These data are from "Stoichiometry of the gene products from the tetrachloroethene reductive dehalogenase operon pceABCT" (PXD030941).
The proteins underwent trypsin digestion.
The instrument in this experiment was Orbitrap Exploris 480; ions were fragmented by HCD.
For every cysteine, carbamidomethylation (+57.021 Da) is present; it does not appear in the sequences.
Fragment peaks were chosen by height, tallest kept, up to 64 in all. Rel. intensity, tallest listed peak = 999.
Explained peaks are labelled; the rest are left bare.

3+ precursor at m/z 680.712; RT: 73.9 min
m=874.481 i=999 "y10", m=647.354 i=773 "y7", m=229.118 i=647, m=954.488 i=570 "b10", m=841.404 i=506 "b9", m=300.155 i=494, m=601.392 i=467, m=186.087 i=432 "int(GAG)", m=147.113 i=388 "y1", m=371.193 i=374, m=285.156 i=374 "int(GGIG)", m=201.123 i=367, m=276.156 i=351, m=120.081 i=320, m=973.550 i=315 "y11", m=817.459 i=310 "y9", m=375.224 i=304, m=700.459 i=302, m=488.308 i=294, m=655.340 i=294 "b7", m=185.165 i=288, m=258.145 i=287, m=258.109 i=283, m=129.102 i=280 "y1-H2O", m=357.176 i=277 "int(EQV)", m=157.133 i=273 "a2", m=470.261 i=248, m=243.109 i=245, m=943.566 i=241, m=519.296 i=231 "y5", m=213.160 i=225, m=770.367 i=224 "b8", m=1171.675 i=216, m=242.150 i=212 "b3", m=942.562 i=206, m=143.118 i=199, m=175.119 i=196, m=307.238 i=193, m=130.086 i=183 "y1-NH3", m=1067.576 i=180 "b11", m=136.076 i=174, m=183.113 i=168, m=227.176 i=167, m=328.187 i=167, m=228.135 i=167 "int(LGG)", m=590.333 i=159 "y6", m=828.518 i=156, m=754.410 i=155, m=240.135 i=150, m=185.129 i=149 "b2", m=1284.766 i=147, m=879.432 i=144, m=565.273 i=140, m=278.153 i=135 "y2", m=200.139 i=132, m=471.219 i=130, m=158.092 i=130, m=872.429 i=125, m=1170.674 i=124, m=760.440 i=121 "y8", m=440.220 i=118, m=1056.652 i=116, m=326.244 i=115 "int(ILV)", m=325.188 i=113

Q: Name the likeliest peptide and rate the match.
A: ALGGEQVDAILVGGIGAGALMK
Conf.: almost certain
Probably mixed in: LDAAVGQVLDLNQVLLVEK, 3+, precursor 679.73. Ions: 229.118 (b2); 276.156 (y2); 300.155 (b3); 371.193 (b4); 375.224 (y3); 470.261 (b5); 488.308 (y4); 601.392 (y5); 700.459 (y6); 754.410 (b8); 828.518 (y7); 942.562 (y8); 1170.674 (y10)